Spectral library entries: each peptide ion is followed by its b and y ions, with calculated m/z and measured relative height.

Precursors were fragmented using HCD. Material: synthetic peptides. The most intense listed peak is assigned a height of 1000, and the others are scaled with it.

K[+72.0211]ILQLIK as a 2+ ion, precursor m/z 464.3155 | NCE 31
147.11  577 <y1>
251.17  4 <y4^2>
260.20  232 <y2>
278.18  45 <b4^2>
314.21  300 <b2>
373.28  219 <y3>
427.29  87 <b3>
501.34  96 <y4>
555.35  201 <b4>
614.42  1000 <y5>
668.43  182 <b5>
727.51  243 <y6>
781.52  33 <b6>

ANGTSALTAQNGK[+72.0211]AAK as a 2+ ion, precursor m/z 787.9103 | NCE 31
147.11  17 <y1>
218.15  10 <y2>
243.11  4 <b3>
289.19  12 <y3>
480.76  4 <y9^2>
489.30  13 <y4>
502.23  9 <b6>
546.32  5 <y5>
660.37  17 <y6>
695.37  2 <y14^2>
714.86  3 <b15^2>
716.36  11 <b8>
788.43  1000 <y7>
859.46  36 <y8>
960.51  46 <y9>
1073.59  28 <y10>
1144.63  12 <y11>
1231.66  16 <y12>
1332.71  1 <y13>

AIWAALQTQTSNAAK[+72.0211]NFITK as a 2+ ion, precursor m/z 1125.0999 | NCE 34
147.11  409 <y1>
185.13  256 <b2>
248.16  397 <y2>
361.24  310 <y3>
371.21  792 <b3>
442.24  1000 <b4>
508.31  267 <y4>
513.28  994 <b5>
622.36  370 <y5>
626.37  288 <b6>
822.47  363 <y6>
893.51  259 <y7>
964.55  159 <y8>
1165.62  316 <y10>
1266.67  216 <y11>
1495.78  192 <y13>